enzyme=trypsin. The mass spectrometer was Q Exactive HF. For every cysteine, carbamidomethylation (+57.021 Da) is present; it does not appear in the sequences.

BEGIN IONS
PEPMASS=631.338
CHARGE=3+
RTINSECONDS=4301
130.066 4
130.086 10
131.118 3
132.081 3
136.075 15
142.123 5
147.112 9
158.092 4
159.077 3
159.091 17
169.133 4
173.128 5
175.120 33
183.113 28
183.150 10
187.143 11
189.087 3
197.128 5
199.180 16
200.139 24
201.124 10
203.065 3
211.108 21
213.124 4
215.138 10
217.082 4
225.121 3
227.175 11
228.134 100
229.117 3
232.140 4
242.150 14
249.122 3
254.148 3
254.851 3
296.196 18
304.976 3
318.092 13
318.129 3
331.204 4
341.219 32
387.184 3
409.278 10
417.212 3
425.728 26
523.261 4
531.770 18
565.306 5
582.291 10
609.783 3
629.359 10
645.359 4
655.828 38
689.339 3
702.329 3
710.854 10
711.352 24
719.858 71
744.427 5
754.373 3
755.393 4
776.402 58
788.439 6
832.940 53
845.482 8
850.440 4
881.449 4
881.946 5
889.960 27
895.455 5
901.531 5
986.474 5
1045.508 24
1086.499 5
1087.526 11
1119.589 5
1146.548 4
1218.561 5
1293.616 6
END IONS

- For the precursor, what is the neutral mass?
  The m/z less the proton mass (1.00728), all multiplied by 3, is 1890.992 Da.

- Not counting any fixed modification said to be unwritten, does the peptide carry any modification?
  No, nothing to report.

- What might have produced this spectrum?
  1. LNLLQFTPDREYQVR, probability 0.99

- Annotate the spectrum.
  228.134 [b2], 719.858 [y11 2+], 776.402 [y12 2+], 832.940 [y13 2+], 655.828 [y10 2+], 175.120 [y1], 341.219 [b3], 889.960 [y14 2+], 425.728 [y6 2+], 1045.508 [y8-NH3], 711.352 [y11-NH3 2+], 200.139 [a2], 211.108 [b2-NH3], 531.770 [y8 2+], 199.180 [LL-CO internal], 136.075 [Y immonium], 242.150 [LQ internal], 227.175 [LL internal], 710.854 [y11-H2O 2+], 582.291 [y9 2+], 1293.616 [y10-NH3], 565.306 [y4], 881.946 [y14-NH3 2+ isotope], 158.092 [y1-NH3], 850.440 [y6], 1146.548 [y9-NH3], 523.261 [y8-NH3 2+], 881.449 [y14-NH3 2+], 417.212 [y6-NH3 2+], 249.122 [FT internal]

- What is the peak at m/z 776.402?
  The signal at m/z 776.402 corresponds to y12 2+, namely the last 12 residues (LQFTPDREYQVR), charge 2+.

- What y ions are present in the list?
  y1, y4, y6, y8, y9, y10, y11, y12, y13 and y14.